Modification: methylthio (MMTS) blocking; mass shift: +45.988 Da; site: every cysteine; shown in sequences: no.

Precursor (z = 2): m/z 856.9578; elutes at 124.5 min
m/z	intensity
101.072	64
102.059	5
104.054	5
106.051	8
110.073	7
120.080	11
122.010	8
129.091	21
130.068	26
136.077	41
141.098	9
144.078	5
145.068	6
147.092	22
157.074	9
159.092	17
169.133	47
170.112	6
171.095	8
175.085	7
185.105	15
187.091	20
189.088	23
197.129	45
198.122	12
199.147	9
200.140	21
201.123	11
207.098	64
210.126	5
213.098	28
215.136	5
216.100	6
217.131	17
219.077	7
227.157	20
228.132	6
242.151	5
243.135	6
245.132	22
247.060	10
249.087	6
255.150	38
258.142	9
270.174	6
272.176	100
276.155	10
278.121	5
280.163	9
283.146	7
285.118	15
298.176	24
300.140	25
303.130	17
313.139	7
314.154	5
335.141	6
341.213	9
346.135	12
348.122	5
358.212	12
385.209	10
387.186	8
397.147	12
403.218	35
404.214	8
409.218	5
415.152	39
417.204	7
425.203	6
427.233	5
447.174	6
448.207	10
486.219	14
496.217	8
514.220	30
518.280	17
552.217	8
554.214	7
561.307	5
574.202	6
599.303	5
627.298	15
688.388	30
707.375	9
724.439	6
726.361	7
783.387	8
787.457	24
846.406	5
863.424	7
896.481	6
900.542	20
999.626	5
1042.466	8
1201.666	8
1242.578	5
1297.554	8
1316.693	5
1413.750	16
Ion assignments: 276.16 (y2); 518.28 (y4); 688.39 (y6); 787.46 (y7); 900.54 (y8); 1201.67 (y11); 1316.69 (y12); 1413.75 (y13); 707.38 (y13^2); 258.14 (y2-H2O); 387.19 (y3-H2O); 272.18 (a2); 159.09 (immonium W)
Possible sequences:
1. WIPDSDVIVGIIEEK	confident
Modified residues: none; Calculated monoisotopic mass: 1711.9033 Da; Precursor error: -1.3 ppm; Matched intensity: 19%; Bond coverage: 8 of 14; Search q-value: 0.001; Observed mass: 1711.901 Da

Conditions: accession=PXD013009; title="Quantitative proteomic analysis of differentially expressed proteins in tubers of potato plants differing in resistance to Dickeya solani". The sample was sourced from Solanum tuberosum. Experimental condition: material: tuber tissue. Proteins were cut into peptides with trypsin. The instrument in this experiment was Q Exactive.